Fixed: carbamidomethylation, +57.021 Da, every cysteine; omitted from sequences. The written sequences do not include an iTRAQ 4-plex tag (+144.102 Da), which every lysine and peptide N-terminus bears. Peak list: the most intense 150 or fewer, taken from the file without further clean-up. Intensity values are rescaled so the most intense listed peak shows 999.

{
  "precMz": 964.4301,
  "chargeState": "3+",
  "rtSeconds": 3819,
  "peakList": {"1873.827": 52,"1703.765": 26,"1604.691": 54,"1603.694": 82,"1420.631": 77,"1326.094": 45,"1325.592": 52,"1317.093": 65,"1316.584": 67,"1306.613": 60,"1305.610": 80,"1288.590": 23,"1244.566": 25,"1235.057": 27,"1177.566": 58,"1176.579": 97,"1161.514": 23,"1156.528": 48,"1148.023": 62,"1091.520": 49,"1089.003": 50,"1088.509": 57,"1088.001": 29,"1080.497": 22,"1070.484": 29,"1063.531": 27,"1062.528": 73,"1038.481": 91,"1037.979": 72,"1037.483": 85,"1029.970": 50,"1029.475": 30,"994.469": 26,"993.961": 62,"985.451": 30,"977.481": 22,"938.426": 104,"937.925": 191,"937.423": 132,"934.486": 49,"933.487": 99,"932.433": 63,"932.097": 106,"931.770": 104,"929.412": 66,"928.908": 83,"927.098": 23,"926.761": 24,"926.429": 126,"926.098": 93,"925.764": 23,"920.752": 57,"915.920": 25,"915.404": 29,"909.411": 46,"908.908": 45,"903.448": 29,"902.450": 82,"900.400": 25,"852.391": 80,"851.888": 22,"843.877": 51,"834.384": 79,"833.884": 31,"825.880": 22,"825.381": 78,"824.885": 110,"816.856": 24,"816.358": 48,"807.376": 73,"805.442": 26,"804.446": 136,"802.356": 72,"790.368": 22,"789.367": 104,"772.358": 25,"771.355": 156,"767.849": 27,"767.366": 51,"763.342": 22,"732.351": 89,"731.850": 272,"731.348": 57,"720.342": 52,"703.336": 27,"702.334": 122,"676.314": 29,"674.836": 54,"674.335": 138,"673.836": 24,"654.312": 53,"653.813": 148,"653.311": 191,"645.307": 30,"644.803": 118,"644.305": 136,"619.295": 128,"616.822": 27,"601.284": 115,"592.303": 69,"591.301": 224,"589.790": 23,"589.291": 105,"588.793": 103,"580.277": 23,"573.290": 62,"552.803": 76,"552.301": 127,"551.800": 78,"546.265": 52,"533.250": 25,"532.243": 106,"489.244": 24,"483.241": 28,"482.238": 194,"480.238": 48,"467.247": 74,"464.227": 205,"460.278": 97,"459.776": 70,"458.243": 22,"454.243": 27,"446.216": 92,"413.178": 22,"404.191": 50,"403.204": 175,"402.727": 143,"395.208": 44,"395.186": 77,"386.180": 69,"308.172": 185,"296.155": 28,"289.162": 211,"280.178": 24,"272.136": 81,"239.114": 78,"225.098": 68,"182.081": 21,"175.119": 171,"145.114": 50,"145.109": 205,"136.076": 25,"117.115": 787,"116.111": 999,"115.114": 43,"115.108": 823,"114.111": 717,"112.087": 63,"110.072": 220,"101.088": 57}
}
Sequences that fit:
1. YSSHTSLGNVS(+79.97)NDENEEKENNR | near certain, 99%
PTMs: phosphorylation on S11; Error: +2.6 ppm; Intensity explained: 75%; Bond coverage: 19 of 21; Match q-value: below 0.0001; From protein: Transcription factor RFX4 (Rfx4, Q7TNK1); Location: 30-51; Neutral mass: 2890.268 Da; Order taken from the database: L7-G8, V10-S11
Peak annotations: 110.072 immonium H, 112.087 immonium R-NH3, 114.111 tag reporter, 115.108 tag reporter, 115.114 tag reporter, 116.111 tag reporter, 117.115 tag reporter, 136.076 immonium Y, 145.109 tag ion, 175.119 y1, 225.098 internal SH, 239.114 internal HT, 272.136 y2-NH3, 280.178 a1, 289.162 y2, 308.172 b1, 386.180 y3-NH3, 395.186 b6-H2O 2+, 395.208 b2, 402.727 y5 2+, 403.204 y3, 404.191 b6 2+, 413.178 internal SSHT, 454.243 a3, 458.243 y6-H2O 2+, 464.227 b3-H2O, 467.247 y6 2+, 480.238 b8-H2O 2+, 482.238 b3, 483.241 b3 13C, 489.244 b8 2+, 532.243 y4, 533.250 y4 13C, 546.265 b9 2+, 580.277 y8-NH3 2+, 588.793 y8 2+, 589.291 y8 2+ 13C, 589.790 y8 2+ 13C2, 591.301 a4, 592.303 a4 13C, 601.284 b4-H2O, 619.295 b4, 644.305 y9-H2O 2+, 644.803 y9-H2O 2+ 13C, 645.307 y9-H2O 2+ 13C2, 653.311 y9 2+, 653.813 y9 2+ 13C, 654.312 y9 2+ 13C2, 702.334 b5-H2O, 703.336 b5-H2O 13C, 720.342 b5, 767.849 y11 2+, 789.367 b6-H2O, 790.368 b6-H2O 13C, 802.356 y12-H3PO4 2+, 804.446 y5, 805.442 y5 13C, 807.376 b6, 851.888 y13-H3PO4 2+, 902.450 b7-H2O, 903.448 b7-H2O 13C, 908.908 y14-H3PO4 2+, 909.411 y14-H3PO4 2+ 13C, 931.770 p-H3PO4 3+, 932.097 p-H3PO4 3+ 13C, 932.433 p-H3PO4 3+ 13C2, 933.487 y6, 934.486 y6 13C, 937.423 y15-H3PO4 2+, 937.925 y15-H3PO4 2+ 13C, 938.426 y15-H3PO4 2+ 13C2, 977.481 b8, 993.961 y16-H3PO4 2+, 994.469 y16-H3PO4 2+ 13C, 1037.483 y17-H3PO4 2+, 1037.979 y17-H3PO4 2+ 13C, 1038.481 y17-H3PO4 2+ 13C2, 1062.528 y7, 1063.531 a9, 1088.001 y18-H3PO4 2+, 1088.509 y18-H3PO4 2+ 13C, 1089.003 y18-H3PO4 2+ 13C2, 1091.520 b9, 1156.528 y19-H3PO4 2+, 1176.579 y8, 1288.590 y9-NH3, 1305.610 y9, 1306.613 y9 13C, 1420.631 y10, 1603.694 y12-H3PO4, 1604.691 y12-H3PO4 13C, 1873.827 y15-H3PO4

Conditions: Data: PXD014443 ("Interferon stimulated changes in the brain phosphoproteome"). organism=Mus musculus. Experimental condition: material: primary astrocytes; extract: singly phosphorylated peptides; fraction: 2. Digest: trypsin. Data were collected on Q Exactive.